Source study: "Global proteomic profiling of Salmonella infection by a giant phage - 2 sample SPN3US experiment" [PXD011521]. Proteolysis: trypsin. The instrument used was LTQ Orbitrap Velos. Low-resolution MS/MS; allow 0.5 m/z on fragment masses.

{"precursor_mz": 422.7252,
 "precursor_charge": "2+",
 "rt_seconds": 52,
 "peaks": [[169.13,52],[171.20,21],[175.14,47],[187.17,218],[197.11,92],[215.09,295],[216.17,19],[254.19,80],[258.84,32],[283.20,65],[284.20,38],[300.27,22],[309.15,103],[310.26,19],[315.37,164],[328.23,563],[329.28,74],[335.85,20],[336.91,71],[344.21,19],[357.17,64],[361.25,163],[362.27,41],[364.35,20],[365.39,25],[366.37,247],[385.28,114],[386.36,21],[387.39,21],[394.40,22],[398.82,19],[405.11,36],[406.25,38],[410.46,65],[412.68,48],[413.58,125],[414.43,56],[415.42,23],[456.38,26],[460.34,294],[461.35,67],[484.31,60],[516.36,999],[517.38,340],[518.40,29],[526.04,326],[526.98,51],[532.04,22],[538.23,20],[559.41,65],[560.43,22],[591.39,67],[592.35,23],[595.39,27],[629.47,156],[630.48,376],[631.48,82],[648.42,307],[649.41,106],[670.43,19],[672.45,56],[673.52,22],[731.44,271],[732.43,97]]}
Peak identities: -
Candidates: unidentified
Observed mass: 843.436 Da